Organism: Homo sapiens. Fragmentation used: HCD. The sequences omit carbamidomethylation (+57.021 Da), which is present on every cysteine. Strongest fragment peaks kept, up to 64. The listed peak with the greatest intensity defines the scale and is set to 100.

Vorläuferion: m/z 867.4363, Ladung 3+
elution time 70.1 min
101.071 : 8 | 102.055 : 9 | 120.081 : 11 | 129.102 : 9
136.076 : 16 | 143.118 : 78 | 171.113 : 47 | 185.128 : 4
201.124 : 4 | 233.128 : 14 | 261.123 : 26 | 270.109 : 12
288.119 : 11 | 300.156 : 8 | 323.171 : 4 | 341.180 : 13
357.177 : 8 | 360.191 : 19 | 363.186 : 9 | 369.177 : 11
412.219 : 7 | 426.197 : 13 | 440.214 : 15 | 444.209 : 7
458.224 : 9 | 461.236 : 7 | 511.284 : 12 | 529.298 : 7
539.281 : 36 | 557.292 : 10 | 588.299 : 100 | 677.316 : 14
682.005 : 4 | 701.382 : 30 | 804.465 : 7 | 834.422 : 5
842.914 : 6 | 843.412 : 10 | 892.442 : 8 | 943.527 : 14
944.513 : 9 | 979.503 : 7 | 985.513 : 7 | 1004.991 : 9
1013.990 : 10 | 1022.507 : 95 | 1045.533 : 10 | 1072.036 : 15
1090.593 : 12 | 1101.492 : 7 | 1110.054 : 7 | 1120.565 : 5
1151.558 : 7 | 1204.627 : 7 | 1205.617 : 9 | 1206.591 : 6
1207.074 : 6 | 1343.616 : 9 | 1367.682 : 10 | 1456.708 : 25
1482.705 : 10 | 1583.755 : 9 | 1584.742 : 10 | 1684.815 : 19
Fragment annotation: 701.382 y7 | 1684.815 y15 | 842.914 y15 2+ | 892.442 y16 2+ | 1022.507 y18 2+ | 1072.036 y19 2+ | 171.113 b2 | 300.156 b3 | 357.177 b4 | 458.224 b5 | 557.292 b6 | 529.298 y5-H2O | 834.422 y15-NH3 2+ | 1013.990 y18-NH3 2+ | 1206.591 y22-H2O 2+ | 1207.074 y22-NH3 2+ | 440.214 b5-H2O | 539.281 b6-H2O | 143.118 a2 | 201.124 internal TV | 233.128 internal PY-CO | 261.123 internal PY | 270.109 internal EGT-H2O | 288.119 internal EGT | 360.191 internal VPY | 461.236 internal TVPY | 677.316 internal PYVTTD | 102.055 imm. E | 120.081 imm. F | 136.076 imm. Y | 843.412 y15 2+ isotope
Peptide call: GIEGTVPYVTTDYN(+0.98)FKLPGASEKI
Match confidence: high, 90%
Lower-ranked matches: n/a
Modifications: deamidation on N14; Molecular formula: C119H182N26O39; Calculated monoisotopic mass: 2599.3058 Da; Error: -7.2 ppm; Matched intensity: 59%; Cleavages seen: 8 of 23; Protein's organism: Homo sapiens; Observed mass: 2599.287 Da; Residues whose order the peaks leave open: G1-I2, P7-Y8, T10-L17, P18-I24